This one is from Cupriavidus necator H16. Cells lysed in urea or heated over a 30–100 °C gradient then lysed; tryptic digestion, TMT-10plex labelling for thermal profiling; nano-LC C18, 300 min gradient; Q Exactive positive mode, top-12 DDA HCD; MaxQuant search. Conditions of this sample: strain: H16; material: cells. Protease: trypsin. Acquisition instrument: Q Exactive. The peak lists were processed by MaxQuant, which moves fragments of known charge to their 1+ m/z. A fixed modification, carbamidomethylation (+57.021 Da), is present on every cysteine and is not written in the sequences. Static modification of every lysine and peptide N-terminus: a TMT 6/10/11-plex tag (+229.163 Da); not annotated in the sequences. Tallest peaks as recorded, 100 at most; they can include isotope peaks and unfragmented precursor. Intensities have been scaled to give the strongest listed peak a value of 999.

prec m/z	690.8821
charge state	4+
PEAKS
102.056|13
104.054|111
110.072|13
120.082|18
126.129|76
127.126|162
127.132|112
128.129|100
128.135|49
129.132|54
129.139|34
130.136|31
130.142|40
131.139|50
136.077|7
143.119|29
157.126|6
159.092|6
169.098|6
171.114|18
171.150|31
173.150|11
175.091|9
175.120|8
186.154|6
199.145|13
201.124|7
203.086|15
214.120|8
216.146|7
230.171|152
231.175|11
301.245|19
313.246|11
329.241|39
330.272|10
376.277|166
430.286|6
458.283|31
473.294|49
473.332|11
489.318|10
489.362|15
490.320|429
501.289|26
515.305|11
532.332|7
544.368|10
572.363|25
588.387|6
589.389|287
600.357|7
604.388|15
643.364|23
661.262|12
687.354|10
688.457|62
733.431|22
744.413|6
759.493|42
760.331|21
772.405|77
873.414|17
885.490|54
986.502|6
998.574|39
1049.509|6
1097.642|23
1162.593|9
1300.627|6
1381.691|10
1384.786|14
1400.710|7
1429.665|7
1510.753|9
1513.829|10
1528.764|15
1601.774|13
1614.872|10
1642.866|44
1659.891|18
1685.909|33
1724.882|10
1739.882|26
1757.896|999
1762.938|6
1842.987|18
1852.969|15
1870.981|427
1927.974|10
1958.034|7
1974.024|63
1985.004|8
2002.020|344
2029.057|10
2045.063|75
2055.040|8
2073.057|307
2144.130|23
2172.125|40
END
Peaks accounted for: 376.277 = y1+ +K, 490.320 = y2+ +N, 589.389 = y3+ +V, 688.457 = y4+ +V, 759.493 = y5+ +A, 1762.938 = y13+, 329.241 = b1+ +V, 458.283 = b2+ +E, 515.305 = b3+ +G, 643.364 = b4+ +Q, 772.405 = b5+ +E, 885.490 = b6+ +L, 998.574 = b7+ +L, 1097.642 = b8+ +V, 1384.786 = b10+ +MR, 1513.829 = b11+ +E, 1642.866 = b12+ +E, 1757.896 = b13+ +D, 1870.981 = b14+ +I, 2002.020 = b15+ +M, 2073.057 = b16+ +A, 2172.125 = b17+ +V, 473.294 = y2-NH3+, 572.363 = y3-NH3+, 1739.882 = b13-H2O+, 1852.969 = b14-H2O+, 1985.004 = b15-NH3+, 2055.040 = b16-H2O+, 301.245 = a1+, 430.286 = a2+, 744.413 = a5+, 1614.872 = a12+, 1842.987 = a14+, 1974.024 = a15+, 2045.063 = a16+, 2144.130 = a17+, 143.119 = int AV-CO, 171.114 = int AV, 171.150 = int VV-CO, 175.091 = int MA-CO, 199.145 = int VV, 203.086 = int MA, 214.120 = int VN, 102.056 = imm(E), 104.054 = imm(M), 230.171 = cleaved tag, 126.129 = reporter, 127.126 = reporter, 127.132 = reporter, 128.129 = reporter, 128.135 = reporter, 129.132 = reporter, 129.139 = reporter, 130.136 = reporter, 130.142 = reporter, 131.139 = reporter, 231.175 = cleaved tag M+1
Rank 1: VEGQELLVMREEDIMAVVNK (very high)
Mods: only the fixed ones
Monoisotopic mass: 2759.4967 Da
Explained intensity: 91%
From protein: Co-chaperonin GroES (groES, Q0KDR8)
Location: 77-96
Protein's organism: Cupriavidus necator
Observed mass: 2759.499 Da
Order taken from the database: M9-R10